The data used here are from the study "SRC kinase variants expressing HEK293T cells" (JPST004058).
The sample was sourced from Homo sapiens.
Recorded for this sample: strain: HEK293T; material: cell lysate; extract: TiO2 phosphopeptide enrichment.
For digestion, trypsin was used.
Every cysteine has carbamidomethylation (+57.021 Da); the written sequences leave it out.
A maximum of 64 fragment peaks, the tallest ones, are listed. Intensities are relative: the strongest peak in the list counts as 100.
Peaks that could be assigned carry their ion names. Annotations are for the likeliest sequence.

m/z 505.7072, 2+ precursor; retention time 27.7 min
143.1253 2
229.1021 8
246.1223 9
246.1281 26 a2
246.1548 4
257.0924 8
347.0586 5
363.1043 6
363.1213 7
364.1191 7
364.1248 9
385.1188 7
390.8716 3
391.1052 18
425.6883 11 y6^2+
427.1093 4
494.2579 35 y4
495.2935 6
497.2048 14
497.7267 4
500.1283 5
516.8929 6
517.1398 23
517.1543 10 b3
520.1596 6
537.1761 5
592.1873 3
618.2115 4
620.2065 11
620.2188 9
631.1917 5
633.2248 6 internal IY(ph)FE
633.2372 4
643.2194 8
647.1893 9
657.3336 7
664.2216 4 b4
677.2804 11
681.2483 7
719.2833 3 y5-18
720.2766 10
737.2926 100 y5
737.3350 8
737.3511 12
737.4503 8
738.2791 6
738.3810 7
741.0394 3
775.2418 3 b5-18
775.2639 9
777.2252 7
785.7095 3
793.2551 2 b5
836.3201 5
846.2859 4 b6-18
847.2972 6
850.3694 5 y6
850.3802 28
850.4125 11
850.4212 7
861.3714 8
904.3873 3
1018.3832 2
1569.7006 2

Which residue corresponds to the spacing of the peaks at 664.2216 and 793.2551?
The gap is 129.0335, which matches glutamate (E), residue mass 129.0426.

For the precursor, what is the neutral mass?
1009.400 Da, the result of (m/z minus 1.00728) times 2.

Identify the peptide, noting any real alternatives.
CIY(ph)FEAK
Estimated confidence: almost certain, 99%

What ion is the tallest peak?
m/z 737.2926 represents y5, namely the last 5 residues (YFEAK), charge 1+.